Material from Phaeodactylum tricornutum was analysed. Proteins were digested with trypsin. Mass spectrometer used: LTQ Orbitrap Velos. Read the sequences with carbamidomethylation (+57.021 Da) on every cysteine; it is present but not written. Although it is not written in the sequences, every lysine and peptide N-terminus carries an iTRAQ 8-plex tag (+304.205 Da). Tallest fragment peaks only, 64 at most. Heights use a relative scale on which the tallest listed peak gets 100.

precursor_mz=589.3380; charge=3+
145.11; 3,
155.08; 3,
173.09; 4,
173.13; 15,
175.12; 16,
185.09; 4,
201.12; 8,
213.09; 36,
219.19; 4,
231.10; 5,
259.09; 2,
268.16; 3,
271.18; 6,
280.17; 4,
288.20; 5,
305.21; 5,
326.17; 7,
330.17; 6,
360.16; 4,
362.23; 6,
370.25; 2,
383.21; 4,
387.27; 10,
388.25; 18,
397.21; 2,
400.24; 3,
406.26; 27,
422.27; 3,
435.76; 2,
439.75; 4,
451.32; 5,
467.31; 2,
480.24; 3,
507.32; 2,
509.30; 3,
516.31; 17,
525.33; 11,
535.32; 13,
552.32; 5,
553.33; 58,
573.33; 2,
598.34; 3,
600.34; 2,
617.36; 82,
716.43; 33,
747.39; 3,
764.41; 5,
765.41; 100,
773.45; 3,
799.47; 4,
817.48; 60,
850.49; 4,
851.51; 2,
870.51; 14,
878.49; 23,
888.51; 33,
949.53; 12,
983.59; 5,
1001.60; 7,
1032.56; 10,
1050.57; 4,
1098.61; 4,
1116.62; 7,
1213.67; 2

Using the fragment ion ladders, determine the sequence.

Precursor at m/z 589.3380 and 3+, hence neutral mass 1764.992 Da.

y ladder, starting at 19.018 for water plus a proton, read from the C-terminus:
y1 175.12: +156.10 = R
y2 288.20: +113.08 = L/I
y3 387.27: +99.07 = V
y4 516.31: +129.04 = E
y5 617.36: +101.05 = T
y6 716.43: +99.07 = V
y7 817.48: +101.05 = T
y8 888.51: +71.03 = A
y9 1001.60: +113.09 = L/I
y10 1116.62: +115.02 = D
y11 1213.67: +97.05 = P
MH+ exceeds the last y ion by 552.33, corresponding to a gap (could be F + T, after taking off the terminal +304.21, in either order)

Reading the b ions from the N-terminus, with a proton (1.007) as the start:
b1 406.26: +405.25 = T with the terminal +304.21
b2 553.33: +147.07 = F
b4 765.41: +212.08 = a gap (could be D + P, in either order)
b5 878.49: +113.08 = L/I
b6 949.53: +71.04 = A
b7 1050.57: +101.04 = T

matched_peptide = TFPDLATVTEVLR; calculated_mass = 1764.993 Da. Caveat: nothing in these steps tells L from I.

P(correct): 0.99
Annotated peaks: 155.08 [internal-AT-H2O]; 173.09 [internal-AT]; 173.13 [internal-TV-CO]; 175.12 [y1]; 185.09 [internal-PD-CO]; 201.12 [internal-TV]; 213.09 [internal-PD]; 231.10 [internal-TE]; 271.18 [y2-NH3]; 288.20 [y2]; 305.21 [tag ion]; 326.17 [internal-PDL]; 330.17 [internal-VTE]; 360.16 [internal-FPD]; 370.25 [y3-NH3]; 387.27 [y3]; 397.21 [internal-PDLA]; 400.24 [y7-H2O 2+]; 406.26 [b1]; 435.76 [y8-H2O 2+]; 516.31 [y4]; 525.33 [a2]; 535.32 [b2-H2O]; 553.33 [b2]; 598.34 [y11-H2O 2+]; 600.34 [y5-NH3]; 617.36 [y5]; 716.43 [y6]; 747.39 [b4-H2O]; 765.41 [b4]; 799.47 [y7-H2O]; 817.48 [y7]; 850.49 [a5]; 870.51 [y8-H2O]; 878.49 [b5]; 888.51 [y8]; 949.53 [b6]; 983.59 [y9-H2O]; 1001.60 [y9]; 1032.56 [b7-H2O]; 1050.57 [b7]; 1098.61 [y10-H2O]; 1116.62 [y10]; 1213.67 [y11]